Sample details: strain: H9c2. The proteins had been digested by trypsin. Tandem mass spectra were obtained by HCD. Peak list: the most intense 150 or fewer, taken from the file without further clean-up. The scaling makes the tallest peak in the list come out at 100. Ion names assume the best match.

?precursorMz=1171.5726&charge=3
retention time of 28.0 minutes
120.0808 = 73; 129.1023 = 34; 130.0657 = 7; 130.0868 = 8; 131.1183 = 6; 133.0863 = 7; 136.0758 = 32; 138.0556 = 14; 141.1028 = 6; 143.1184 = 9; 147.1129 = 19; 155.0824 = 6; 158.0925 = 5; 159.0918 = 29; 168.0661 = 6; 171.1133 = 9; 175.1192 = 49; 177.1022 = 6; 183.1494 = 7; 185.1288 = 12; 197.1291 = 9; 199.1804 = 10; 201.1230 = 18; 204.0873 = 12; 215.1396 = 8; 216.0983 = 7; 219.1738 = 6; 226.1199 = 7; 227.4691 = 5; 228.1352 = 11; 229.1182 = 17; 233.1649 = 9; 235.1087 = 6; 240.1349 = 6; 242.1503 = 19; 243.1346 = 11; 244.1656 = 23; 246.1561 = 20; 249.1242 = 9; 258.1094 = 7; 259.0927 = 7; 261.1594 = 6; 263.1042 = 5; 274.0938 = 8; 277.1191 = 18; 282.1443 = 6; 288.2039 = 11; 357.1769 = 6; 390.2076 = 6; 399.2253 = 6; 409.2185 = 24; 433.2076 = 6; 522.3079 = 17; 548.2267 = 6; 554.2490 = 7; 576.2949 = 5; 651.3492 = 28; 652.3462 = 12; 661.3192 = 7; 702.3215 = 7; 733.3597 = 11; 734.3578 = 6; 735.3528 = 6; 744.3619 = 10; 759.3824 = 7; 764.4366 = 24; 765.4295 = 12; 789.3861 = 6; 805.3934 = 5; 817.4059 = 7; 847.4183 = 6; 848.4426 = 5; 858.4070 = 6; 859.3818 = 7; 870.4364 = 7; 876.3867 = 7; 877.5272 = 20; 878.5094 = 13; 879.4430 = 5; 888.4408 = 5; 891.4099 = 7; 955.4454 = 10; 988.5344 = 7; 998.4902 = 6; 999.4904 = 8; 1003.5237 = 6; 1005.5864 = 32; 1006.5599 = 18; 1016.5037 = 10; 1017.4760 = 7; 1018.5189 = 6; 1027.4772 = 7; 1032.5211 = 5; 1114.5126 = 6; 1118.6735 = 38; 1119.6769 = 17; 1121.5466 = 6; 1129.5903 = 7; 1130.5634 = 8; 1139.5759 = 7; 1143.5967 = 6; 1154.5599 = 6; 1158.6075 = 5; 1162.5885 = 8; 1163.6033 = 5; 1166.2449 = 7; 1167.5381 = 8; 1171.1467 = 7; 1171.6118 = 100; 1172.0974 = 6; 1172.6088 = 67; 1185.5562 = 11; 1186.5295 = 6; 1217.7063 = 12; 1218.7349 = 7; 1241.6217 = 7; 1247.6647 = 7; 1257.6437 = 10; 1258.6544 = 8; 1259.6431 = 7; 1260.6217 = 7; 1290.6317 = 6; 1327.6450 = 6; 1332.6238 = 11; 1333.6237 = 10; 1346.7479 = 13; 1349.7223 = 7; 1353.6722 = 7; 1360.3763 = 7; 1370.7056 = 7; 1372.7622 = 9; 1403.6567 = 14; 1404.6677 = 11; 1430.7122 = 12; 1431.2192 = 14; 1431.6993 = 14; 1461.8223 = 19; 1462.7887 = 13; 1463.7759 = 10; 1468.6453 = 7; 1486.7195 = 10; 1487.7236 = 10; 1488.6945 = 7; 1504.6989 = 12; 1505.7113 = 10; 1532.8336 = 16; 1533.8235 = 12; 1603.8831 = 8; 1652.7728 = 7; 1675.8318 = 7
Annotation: 120.0808 = immonium F | 136.0758 = immonium Y | 158.0925 = y1-NH3 | 159.0918 = immonium W | 175.1192 = y1 | 201.1230 = int EV-CO | 215.1396 = int LE-CO | 229.1182 = int EV | 235.1087 = int YA | 242.1503 = int LQ | 243.1346 = int LE | 246.1561 = y2 | 249.1242 = a2 | 258.1094 = int QE | 259.0927 = int EE | 277.1191 = b2 | 390.2076 = b3 | 409.2185 = y3 | 522.3079 = y4 | 576.2949 = b4 | 651.3492 = y5 | 702.3215 = b12 2+ | 764.4366 = y6 | 877.5272 = y7 | 955.4454 = b16 2+ | 988.5344 = y8-NH3 | 1005.5864 = y8 | 1017.4760 = b18-H2O 2+ | 1027.4772 = b8 | 1114.5126 = b9 | 1118.6735 = y9 | 1119.6769 = y9 iso1 | 1167.5381 = b10-H2O | 1185.5562 = b10 | 1217.7063 = y10 | 1332.6238 = b11 | 1333.6237 = b11 iso1 | 1346.7479 = y11 | 1403.6567 = b12 | 1404.6677 = b12 iso1 | 1431.6993 = b25 2+ | 1461.8223 = y12 | 1487.7236 = b26-NH3 2+ | 1504.6989 = b13 | 1505.7113 = b13 iso1 | 1532.8336 = y13 | 1603.8831 = y14
Top candidate: EFLWQEGHSAFATFEEAADEVLQILELYAR
Conf.: almost certain
Mods: none
Elemental formula: C162H234N38O50
Calculated mass: 3511.6936 Da
Error: +0.7 ppm
Share of listed intensity explained: 43%
Bond coverage: 23 of 29
Precursor neutral mass: 3511.696 Da
Order taken from the database: E1-F2, Q5-H8, F14-E16